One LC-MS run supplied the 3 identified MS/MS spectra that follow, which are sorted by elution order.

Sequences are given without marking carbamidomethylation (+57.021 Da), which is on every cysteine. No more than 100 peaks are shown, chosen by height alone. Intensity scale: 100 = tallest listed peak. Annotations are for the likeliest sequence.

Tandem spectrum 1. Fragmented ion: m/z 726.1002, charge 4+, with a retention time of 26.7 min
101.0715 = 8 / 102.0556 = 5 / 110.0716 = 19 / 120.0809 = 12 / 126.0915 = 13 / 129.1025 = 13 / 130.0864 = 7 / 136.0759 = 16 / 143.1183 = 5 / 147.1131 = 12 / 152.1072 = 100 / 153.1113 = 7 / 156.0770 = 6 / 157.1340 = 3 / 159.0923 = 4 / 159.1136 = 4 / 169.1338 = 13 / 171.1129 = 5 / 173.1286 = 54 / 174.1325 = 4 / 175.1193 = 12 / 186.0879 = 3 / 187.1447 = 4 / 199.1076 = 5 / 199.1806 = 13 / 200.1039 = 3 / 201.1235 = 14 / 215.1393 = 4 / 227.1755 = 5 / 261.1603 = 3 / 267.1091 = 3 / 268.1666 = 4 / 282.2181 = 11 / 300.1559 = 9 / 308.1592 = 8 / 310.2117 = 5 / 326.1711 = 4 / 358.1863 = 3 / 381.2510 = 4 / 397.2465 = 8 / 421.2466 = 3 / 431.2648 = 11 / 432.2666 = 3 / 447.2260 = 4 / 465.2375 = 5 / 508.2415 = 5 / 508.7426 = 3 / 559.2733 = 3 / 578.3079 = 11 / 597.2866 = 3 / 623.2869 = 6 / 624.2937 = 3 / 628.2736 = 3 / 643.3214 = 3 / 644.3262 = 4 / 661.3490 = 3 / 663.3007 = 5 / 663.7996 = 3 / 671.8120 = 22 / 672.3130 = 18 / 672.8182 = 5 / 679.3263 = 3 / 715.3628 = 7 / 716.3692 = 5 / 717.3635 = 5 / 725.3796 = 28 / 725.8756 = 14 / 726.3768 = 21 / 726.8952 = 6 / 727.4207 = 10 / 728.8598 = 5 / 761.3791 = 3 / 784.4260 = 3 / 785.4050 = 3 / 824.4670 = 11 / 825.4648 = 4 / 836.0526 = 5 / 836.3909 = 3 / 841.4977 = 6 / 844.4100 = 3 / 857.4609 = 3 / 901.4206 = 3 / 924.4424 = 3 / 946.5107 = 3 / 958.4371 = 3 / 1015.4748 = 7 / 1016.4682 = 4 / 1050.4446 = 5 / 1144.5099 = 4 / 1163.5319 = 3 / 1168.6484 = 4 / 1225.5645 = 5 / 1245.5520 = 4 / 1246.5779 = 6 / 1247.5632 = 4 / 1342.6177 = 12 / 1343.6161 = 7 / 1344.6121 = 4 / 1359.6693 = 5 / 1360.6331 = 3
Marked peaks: 175.1193 [y1] | 578.3079 [y5] | 715.3628 [y6] | 358.1863 [y6 2+] | 844.4100 [y7] | 1015.4748 [y9] | 508.2415 [y9 2+] | 1144.5099 [y10] | 1245.5520 [y11] | 623.2869 [y11 2+] | 1342.6177 [y12] | 671.8120 [y12 2+] | 201.1235 [b2] | 397.2465 [b3] | 663.3007 [y12-NH3 2+] | 1246.5779 [b22-NH3 2+] | 173.1286 [a2] | 381.2510 [internal K(cr)LA] | 101.0715 [immonium Q] | 102.0556 [immonium E] | 110.0716 [immonium H] | 120.0809 [immonium F] | 136.0759 [immonium Y] | 174.1325 [a2 M+1] | 508.7426 [y9 2+ M+1] | 663.7996 [y12-NH3 2+ M+1] | 672.3130 [y12 2+ M+1] | 672.8182 [y12 2+ M+2] | 716.3692 [y6 M+1] | 1343.6161 [y12 M+1] | 1344.6121 [y12 M+2]
Leading candidate: TVK(cr)LASAHYYDELPTEGNEHGQAFR (confidence 99%)
Error: -0.4 ppm
Backbone bonds with an ion: 10 of 24
Measured neutral mass: 2900.372 Da

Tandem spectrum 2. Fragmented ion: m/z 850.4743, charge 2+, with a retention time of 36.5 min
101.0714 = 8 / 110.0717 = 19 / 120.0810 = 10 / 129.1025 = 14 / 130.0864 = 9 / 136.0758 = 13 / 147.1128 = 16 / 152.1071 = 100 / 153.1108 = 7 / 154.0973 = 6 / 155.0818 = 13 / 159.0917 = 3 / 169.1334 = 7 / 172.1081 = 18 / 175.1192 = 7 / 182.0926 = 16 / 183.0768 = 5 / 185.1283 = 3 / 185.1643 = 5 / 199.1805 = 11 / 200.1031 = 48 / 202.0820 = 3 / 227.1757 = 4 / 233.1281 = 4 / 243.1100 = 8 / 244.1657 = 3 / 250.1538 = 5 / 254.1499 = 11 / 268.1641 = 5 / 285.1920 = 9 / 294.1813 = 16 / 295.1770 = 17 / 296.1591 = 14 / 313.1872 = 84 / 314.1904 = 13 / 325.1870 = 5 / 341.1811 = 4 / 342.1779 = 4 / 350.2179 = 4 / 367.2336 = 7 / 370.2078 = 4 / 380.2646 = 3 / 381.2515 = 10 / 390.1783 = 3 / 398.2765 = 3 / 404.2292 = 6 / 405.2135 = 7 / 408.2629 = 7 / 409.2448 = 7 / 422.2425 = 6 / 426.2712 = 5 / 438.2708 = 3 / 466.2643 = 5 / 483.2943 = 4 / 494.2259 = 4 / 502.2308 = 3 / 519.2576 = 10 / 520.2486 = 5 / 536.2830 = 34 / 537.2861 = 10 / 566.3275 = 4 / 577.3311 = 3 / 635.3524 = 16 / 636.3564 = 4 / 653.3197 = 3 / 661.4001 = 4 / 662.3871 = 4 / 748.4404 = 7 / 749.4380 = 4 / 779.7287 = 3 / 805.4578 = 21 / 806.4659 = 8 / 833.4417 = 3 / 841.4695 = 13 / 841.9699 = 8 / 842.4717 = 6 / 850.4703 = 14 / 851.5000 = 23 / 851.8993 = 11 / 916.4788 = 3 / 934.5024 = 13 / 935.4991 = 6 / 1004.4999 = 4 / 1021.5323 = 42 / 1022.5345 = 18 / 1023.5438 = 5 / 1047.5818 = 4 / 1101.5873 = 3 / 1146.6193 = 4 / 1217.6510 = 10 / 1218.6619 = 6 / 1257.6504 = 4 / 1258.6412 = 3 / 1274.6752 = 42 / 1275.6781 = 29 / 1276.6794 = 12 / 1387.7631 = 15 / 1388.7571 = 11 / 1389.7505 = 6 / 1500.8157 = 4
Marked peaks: 147.1128 [y1] | 294.1813 [y2] | 422.2425 [y3] | 536.2830 [y4] | 635.3524 [y5] | 748.4404 [y6] | 805.4578 [y7] | 934.5024 [y8] | 1021.5323 [y9] | 1217.6510 [y10] | 1274.6752 [y11] | 1387.7631 [y12] | 200.1031 [b2] | 313.1872 [b3] | 426.2712 [b4] | 483.2943 [b5] | 129.1025 [y1-H2O] | 130.0864 [y1-NH3] | 404.2292 [y3-H2O] | 405.2135 [y3-NH3] | 519.2576 [y4-NH3] | 1004.4999 [y9-NH3] | 1257.6504 [y11-NH3] | 182.0926 [b2-H2O] | 183.0768 [b2-NH3] | 295.1770 [b3-H2O] | 296.1591 [b3-NH3] | 408.2629 [b4-H2O] | 409.2448 [b4-NH3] | 466.2643 [b5-NH3] | 661.4001 [b6-H2O] | 662.3871 [b6-NH3] | 1047.5818 [b10-H2O] | 101.0714 [a1] | 172.1081 [a2] | 285.1920 [a3] | 398.2765 [a4] | 841.4695 [parent-H2O 2+] | 850.4703 [parent 2+] | 185.1283 [internal AL] | 199.1805 [internal LI-CO] | 227.1757 [internal LI] | 243.1100 [internal NQ] | 254.1499 [internal GK(cr)] | 341.1811 [internal GK(cr)S] | 342.1779 [internal VNQ] | 367.2336 [internal IGK(cr)] | 390.1783 [internal NQF] | 120.0810 [immonium F] | 314.1904 [b3 M+1] | 537.2861 [y4 M+1] | 636.3564 [y5 M+1] | 749.4380 [y6 M+1] | 806.4659 [y7 M+1] | 841.9699 [parent-H2O 2+ M+1] | 842.4717 [parent-H2O 2+ M+2] | 935.4991 [y8 M+1] | 1022.5345 [y9 M+1] | 1023.5438 [y9 M+2] | 1218.6619 [y10 M+1] | 1275.6781 [y11 M+1] | 1276.6794 [y11 M+2] | 1388.7571 [y12 M+1] | 1389.7505 [y12 M+2]
Leading candidate: QALIGK(cr)SEGLVNQFK (confidence 99%)
Error: +2.1 ppm
Backbone bonds with an ion: 13 of 14
Measured neutral mass: 1698.934 Da

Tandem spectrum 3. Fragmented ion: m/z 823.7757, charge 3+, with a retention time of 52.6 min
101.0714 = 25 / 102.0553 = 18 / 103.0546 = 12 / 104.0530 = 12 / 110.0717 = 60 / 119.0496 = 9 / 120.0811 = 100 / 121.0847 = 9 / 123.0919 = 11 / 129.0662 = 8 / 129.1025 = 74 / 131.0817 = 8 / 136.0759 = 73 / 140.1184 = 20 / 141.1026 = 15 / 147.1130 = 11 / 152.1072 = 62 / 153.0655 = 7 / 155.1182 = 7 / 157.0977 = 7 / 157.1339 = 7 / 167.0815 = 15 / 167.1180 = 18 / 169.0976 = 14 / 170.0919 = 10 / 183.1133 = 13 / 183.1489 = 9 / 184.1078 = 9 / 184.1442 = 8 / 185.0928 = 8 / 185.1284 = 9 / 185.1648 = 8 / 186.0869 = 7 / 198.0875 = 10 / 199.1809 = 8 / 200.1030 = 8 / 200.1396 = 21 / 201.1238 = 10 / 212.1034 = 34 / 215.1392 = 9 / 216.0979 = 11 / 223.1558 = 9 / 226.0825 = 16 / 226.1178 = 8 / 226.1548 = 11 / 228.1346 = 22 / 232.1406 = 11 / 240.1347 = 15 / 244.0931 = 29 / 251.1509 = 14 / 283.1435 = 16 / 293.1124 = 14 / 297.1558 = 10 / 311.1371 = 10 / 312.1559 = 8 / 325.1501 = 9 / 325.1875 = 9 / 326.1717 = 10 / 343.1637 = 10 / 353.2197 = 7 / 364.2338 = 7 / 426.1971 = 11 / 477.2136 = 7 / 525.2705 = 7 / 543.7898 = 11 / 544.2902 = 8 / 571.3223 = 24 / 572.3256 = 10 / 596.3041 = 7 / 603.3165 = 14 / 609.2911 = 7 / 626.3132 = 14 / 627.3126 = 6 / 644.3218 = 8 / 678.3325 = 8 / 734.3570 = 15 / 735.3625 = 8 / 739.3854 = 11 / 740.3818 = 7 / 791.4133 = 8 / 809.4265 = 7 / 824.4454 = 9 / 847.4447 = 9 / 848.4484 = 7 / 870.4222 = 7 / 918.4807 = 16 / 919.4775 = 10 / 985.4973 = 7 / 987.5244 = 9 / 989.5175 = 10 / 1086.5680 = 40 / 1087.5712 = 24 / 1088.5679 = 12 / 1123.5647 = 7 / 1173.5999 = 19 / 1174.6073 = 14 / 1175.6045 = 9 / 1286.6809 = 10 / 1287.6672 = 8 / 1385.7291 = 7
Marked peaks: 147.1130 [y1] | 603.3165 [y4] | 734.3570 [y5] | 847.4447 [y6] | 918.4807 [y7] | 989.5175 [y8] | 1086.5680 [y9] | 543.7898 [y9 2+] | 1173.5999 [y10] | 1286.6809 [y11] | 244.0931 [b2] | 343.1637 [b3] | 644.3218 [b6] | 985.4973 [b10] | 129.1025 [y1-H2O] | 226.0825 [b2-H2O] | 325.1501 [b3-H2O] | 426.1971 [b4-H2O] | 626.3132 [b6-H2O] | 102.0553 [a1] | 216.0979 [a2] | 240.1347 [internal PAA] | 353.2197 [internal PAAL] | 104.0530 [immonium M] | 544.2902 [y9 2+ M+1] | 627.3126 [b6-H2O M+1] | 735.3625 [y5 M+1] | 848.4484 [y6 M+1] | 919.4775 [y7 M+1] | 1087.5712 [y9 M+1] | 1088.5679 [y9 M+2] | 1174.6073 [y10 M+1] | 1175.6045 [y10 M+2]
Leading candidate: ENVTSIIGNGVVLSPAALMK(cr)EMK (confidence 99%)
Error: +1.4 ppm
Backbone bonds with an ion: 13 of 22
Measured neutral mass: 2468.305 Da

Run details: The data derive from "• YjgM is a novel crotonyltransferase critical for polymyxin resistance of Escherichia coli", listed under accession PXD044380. The sample was prepared from Escherichia coli. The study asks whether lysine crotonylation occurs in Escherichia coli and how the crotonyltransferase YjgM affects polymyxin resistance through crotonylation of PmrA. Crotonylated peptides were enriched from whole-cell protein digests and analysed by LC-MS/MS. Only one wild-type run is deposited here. Recorded for this sample: material: whole-cell protein; genotype: wild type; extract: crotonyl-lysine peptide enrichment. Cleaved with trypsin. The measurements used Q Exactive as the mass spectrometer and HCD for fragmentation.